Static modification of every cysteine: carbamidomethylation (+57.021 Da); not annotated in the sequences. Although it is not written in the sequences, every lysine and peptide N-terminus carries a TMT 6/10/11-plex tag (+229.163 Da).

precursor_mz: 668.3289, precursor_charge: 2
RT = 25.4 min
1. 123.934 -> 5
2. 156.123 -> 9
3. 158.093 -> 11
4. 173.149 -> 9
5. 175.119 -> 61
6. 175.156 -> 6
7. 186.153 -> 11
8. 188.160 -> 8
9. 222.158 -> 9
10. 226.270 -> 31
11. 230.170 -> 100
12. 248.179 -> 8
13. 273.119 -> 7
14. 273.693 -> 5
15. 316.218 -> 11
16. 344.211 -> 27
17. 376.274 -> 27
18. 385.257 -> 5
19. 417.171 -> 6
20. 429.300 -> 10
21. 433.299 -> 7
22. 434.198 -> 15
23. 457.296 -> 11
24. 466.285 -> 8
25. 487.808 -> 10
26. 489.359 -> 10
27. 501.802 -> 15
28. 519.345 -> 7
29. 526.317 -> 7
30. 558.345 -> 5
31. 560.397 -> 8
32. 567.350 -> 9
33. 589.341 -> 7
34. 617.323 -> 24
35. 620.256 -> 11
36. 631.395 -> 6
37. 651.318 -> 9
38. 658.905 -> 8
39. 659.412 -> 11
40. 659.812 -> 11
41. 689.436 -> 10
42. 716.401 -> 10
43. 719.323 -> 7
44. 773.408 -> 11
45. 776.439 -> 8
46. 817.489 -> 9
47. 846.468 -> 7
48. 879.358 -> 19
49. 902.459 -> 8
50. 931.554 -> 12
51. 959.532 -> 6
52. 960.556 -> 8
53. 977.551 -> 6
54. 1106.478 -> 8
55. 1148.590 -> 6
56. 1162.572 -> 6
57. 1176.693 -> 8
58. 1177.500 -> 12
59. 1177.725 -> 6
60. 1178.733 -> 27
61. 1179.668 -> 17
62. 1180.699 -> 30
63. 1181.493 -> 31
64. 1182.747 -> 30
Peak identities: 175.119 = y1, 434.198 = y4, 620.256 = y6, 719.323 = y7, 879.358 = y8, 344.211 = b1, 457.296 = b2, 617.323 = b3, 716.401 = b4, 773.408 = b5, 902.459 = b6, 158.093 = y1-NH3, 273.119 = y2-NH3, 417.171 = y4-NH3, 316.218 = a1, 429.300 = a2, 589.341 = a3, 659.812 = precursor-NH3++, 230.170 = tag ion
Best match: NICVGESGDR (0.99)
Precursor error: -1.4 ppm
Explained intensity: 42%
Cleavages seen: 7 of 9
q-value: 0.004
Source protein: Large ribosomal subunit protein uL5 (RPL11, P62913)
Organism: Homo sapiens
Neutral mass: 1334.643 Da

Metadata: The sample under study is from Homo sapiens. Digested with trypsin. Instrument used: Orbitrap Fusion. Fragmentation used: HCD.